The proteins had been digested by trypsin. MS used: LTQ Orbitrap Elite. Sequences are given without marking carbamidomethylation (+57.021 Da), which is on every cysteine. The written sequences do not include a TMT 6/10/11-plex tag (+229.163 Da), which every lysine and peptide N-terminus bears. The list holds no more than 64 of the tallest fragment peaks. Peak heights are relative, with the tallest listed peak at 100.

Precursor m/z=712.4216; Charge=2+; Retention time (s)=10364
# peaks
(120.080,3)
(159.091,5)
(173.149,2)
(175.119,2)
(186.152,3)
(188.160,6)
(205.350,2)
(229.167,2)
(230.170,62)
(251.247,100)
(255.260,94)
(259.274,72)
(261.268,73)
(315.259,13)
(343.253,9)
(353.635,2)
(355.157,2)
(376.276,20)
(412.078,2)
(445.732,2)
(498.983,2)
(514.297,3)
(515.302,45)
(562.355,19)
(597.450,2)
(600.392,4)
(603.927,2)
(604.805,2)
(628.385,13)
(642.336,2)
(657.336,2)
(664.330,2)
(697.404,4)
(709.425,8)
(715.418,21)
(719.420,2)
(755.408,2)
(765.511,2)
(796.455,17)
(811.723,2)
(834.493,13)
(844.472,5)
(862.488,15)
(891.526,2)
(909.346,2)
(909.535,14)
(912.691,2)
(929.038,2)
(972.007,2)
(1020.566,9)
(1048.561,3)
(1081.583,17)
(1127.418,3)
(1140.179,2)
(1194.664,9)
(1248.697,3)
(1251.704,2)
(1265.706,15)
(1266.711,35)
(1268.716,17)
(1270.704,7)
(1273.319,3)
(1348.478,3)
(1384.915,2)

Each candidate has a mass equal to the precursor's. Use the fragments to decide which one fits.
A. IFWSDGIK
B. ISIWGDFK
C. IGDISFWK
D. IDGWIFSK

Option C: IGDISFWK.

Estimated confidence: very strong
Explained peaks: [(376.276, "y1 +K"), (562.355, "y2 +W"), (709.425, "y3 +F"), (796.455, "y4 +S"), (909.535, "y5 +I"), (1081.583, "y7 +GD"), (343.253, "b1 +I"), (515.302, "b3 +GD"), (628.385, "b4 +I"), (715.418, "b5 +S"), (862.488, "b6 +F"), (1048.561, "b7 +W"), (891.526, "y5-H2O"), (697.404, "b5-H2O"), (844.472, "b6-H2O"), (315.259, "a1"), (600.392, "a4"), (834.493, "a6"), (1020.566, "a7"), (120.080, "imm(F)"), (159.091, "imm(W)"), (230.170, "whole tag")]